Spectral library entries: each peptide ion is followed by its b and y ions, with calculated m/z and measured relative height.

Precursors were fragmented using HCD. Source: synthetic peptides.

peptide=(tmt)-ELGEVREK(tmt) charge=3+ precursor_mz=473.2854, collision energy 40
mass_to_charge 331.213 | intensity 19 | ann y3^2
mass_to_charge 359.213 | intensity 51 | ann b1
mass_to_charge 376.276 | intensity 86 | ann y1
mass_to_charge 380.748 | intensity 100 | ann y4^2
mass_to_charge 457.269 | intensity 11 | ann b6^2
mass_to_charge 472.297 | intensity 34 | ann b2
mass_to_charge 473.780 | intensity 11 | ann y6^2
mass_to_charge 505.318 | intensity 55 | ann y2
mass_to_charge 529.318 | intensity 54 | ann b3
mass_to_charge 530.322 | intensity 49 | ann y7^2
mass_to_charge 658.361 | intensity 96 | ann b4
mass_to_charge 757.429 | intensity 9 | ann b5
mass_to_charge 946.552 | intensity 3 | ann y6
mass_to_charge 1059.636 | intensity 3 | ann y7

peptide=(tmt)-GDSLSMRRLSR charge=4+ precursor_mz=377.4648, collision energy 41
mass_to_charge 175.119 | intensity 25 | ann y1
mass_to_charge 262.151 | intensity 10 | ann y2
mass_to_charge 266.172 | intensity 3 | ann y4^2
mass_to_charge 287.192 | intensity 22 | ann b1
mass_to_charge 302.508 | intensity 1 | ann y7^3
mass_to_charge 340.203 | intensity 3 | ann y8^3
mass_to_charge 369.213 | intensity 10 | ann y9^3
mass_to_charge 375.235 | intensity 12 | ann y3
mass_to_charge 402.219 | intensity 100 | ann b2
mass_to_charge 407.556 | intensity 1 | ann y10^3
mass_to_charge 453.259 | intensity 2 | ann y7^2
mass_to_charge 489.251 | intensity 36 | ann b3
mass_to_charge 553.317 | intensity 1 | ann y9^2
mass_to_charge 602.335 | intensity 4 | ann b4
mass_to_charge 689.367 | intensity 2 | ann b5

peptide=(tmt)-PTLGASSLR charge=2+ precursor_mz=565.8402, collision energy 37
mass_to_charge 175.119 | intensity 100 | ann y1
mass_to_charge 288.203 | intensity 9 | ann y2
mass_to_charge 327.223 | intensity 3 | ann b1
mass_to_charge 375.235 | intensity 6 | ann y3
mass_to_charge 428.271 | intensity 24 | ann b2
mass_to_charge 462.267 | intensity 6 | ann y4
mass_to_charge 533.304 | intensity 6 | ann y5
mass_to_charge 541.355 | intensity 23 | ann b3
mass_to_charge 590.326 | intensity 32 | ann y6
mass_to_charge 598.376 | intensity 46 | ann b4
mass_to_charge 669.413 | intensity 47 | ann b5
mass_to_charge 703.410 | intensity 24 | ann y7
mass_to_charge 756.445 | intensity 49 | ann b6
mass_to_charge 804.457 | intensity 25 | ann y8
mass_to_charge 843.477 | intensity 60 | ann b7

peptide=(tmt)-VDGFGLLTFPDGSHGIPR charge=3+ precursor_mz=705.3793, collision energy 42
mass_to_charge 175.119 | intensity 7 | ann y1
mass_to_charge 272.172 | intensity 25 | ann y2
mass_to_charge 290.172 | intensity 11 | ann y5^2
mass_to_charge 329.239 | intensity 10 | ann b1
mass_to_charge 333.688 | intensity 1 | ann y6^2
mass_to_charge 362.198 | intensity 7 | ann y7^2
mass_to_charge 385.256 | intensity 3 | ann y3
mass_to_charge 419.712 | intensity 4 | ann y8^2
mass_to_charge 442.277 | intensity 21 | ann y4
mass_to_charge 444.266 | intensity 24 | ann b2
mass_to_charge 468.238 | intensity 14 | ann y9^2
mass_to_charge 501.287 | intensity 20 | ann b3
mass_to_charge 541.773 | intensity 2 | ann y10^2
mass_to_charge 579.336 | intensity 10 | ann y5
mass_to_charge 648.355 | intensity 17 | ann b4
mass_to_charge 666.368 | intensity 3 | ann y6
mass_to_charge 705.377 | intensity 100 | ann b5
mass_to_charge 723.390 | intensity 41 | ann y7
mass_to_charge 818.461 | intensity 53 | ann b6
mass_to_charge 838.417 | intensity 11 | ann y8
mass_to_charge 931.545 | intensity 9 | ann b7
mass_to_charge 935.469 | intensity 36 | ann y9
mass_to_charge 1032.593 | intensity 3 | ann b8
mass_to_charge 1082.538 | intensity 4 | ann y10
mass_to_charge 1183.585 | intensity 4 | ann y11

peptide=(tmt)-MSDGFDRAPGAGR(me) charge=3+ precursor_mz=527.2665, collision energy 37
mass_to_charge 189.135 | intensity 20 | ann y1
mass_to_charge 236.137 | intensity 14 | ann y5^2
mass_to_charge 246.156 | intensity 2 | ann y2
mass_to_charge 317.193 | intensity 2 | ann y3
mass_to_charge 349.706 | intensity 48 | ann y7^2
mass_to_charge 361.211 | intensity 6 | ann b1
mass_to_charge 374.215 | intensity 11 | ann y4
mass_to_charge 407.220 | intensity 3 | ann y8^2
mass_to_charge 448.243 | intensity 5 | ann b2
mass_to_charge 471.267 | intensity 47 | ann y5
mass_to_charge 480.754 | intensity 1 | ann y9^2
mass_to_charge 509.265 | intensity 100 | ann y10^2
mass_to_charge 519.747 | intensity 19 | ann b7^2
mass_to_charge 542.305 | intensity 25 | ann y6
mass_to_charge 555.266 | intensity 3 | ann b8^2
mass_to_charge 563.270 | intensity 45 | ann b3
mass_to_charge 566.778 | intensity 1 | ann y11^2
mass_to_charge 610.294 | intensity 12 | ann y12^2
mass_to_charge 620.291 | intensity 16 | ann b4
mass_to_charge 632.303 | intensity 5 | ann b10^2
mass_to_charge 667.822 | intensity 6 | ann b11^2
mass_to_charge 696.332 | intensity 9 | ann b12^2
mass_to_charge 767.360 | intensity 8 | ann b5
mass_to_charge 882.386 | intensity 15 | ann b6

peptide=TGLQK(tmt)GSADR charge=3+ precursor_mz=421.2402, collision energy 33
mass_to_charge 159.076 | intensity 18 | ann b2
mass_to_charge 175.119 | intensity 30 | ann y1
mass_to_charge 272.160 | intensity 7 | ann b3
mass_to_charge 290.146 | intensity 3 | ann y2
mass_to_charge 361.183 | intensity 6 | ann y3
mass_to_charge 431.751 | intensity 95 | ann y6^2
mass_to_charge 448.215 | intensity 10 | ann y4
mass_to_charge 495.780 | intensity 100 | ann y7^2
mass_to_charge 505.237 | intensity 52 | ann y5
mass_to_charge 552.322 | intensity 32 | ann y8^2
mass_to_charge 580.833 | intensity 31 | ann y9^2

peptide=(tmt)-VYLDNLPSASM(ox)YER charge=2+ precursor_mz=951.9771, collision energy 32
mass_to_charge 175.119 | intensity 44 | ann y1
mass_to_charge 304.162 | intensity 5 | ann y2
mass_to_charge 329.239 | intensity 99 | ann b1
mass_to_charge 467.225 | intensity 9 | ann y3
mass_to_charge 492.302 | intensity 59 | ann b2
mass_to_charge 605.386 | intensity 30 | ann b3
mass_to_charge 614.260 | intensity 1 | ann y4
mass_to_charge 701.292 | intensity 2 | ann y5
mass_to_charge 720.413 | intensity 100 | ann b4
mass_to_charge 772.329 | intensity 1 | ann y6
mass_to_charge 834.456 | intensity 68 | ann b5
mass_to_charge 859.361 | intensity 2 | ann y7
mass_to_charge 947.540 | intensity 85 | ann b6
mass_to_charge 956.414 | intensity 26 | ann y8
mass_to_charge 1044.593 | intensity 3 | ann b7
mass_to_charge 1069.498 | intensity 4 | ann y9
mass_to_charge 1131.625 | intensity 7 | ann b8
mass_to_charge 1183.541 | intensity 18 | ann y10
mass_to_charge 1202.662 | intensity 7 | ann b9
mass_to_charge 1289.694 | intensity 6 | ann b10
mass_to_charge 1298.568 | intensity 8 | ann y11
mass_to_charge 1411.652 | intensity 6 | ann y12
mass_to_charge 1436.729 | intensity 1 | ann b11
mass_to_charge 1574.716 | intensity 11 | ann y13